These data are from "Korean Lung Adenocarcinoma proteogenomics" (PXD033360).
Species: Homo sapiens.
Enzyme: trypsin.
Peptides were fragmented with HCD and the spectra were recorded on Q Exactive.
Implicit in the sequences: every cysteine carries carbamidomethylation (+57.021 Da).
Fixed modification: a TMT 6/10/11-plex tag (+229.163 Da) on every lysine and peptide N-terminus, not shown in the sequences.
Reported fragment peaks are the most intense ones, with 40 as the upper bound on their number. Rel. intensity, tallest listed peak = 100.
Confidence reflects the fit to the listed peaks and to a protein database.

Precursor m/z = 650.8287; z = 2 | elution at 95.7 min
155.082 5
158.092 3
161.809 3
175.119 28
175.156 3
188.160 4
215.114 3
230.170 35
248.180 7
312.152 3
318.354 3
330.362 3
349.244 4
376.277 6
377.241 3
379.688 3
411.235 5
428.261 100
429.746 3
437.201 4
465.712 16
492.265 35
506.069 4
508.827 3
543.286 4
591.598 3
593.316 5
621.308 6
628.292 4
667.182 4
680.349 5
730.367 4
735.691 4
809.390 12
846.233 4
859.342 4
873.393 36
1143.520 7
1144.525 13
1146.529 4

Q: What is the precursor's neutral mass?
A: Take the m/z, subtract 1.00728, multiply what remains by 2, and you get 1299.643 Da.

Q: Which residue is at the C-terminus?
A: Arginine (R).

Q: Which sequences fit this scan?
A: FDEHDGPVR [high]

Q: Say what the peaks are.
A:
155.08 internal GP
158.09 y(1)-NH3+
175.12 y(1)+
230.17 intact tag
349.24 a(1)+
377.24 b(1)+
379.69 b(4)++
411.24 y(4)-NH3+
428.26 y(4)+
437.20 b(5)++
465.71 b(6)++
492.27 b(2)+
543.29 y(5)+
593.32 a(3)+
621.31 b(3)+
680.35 y(6)+
809.39 y(7)+
873.39 b(5)+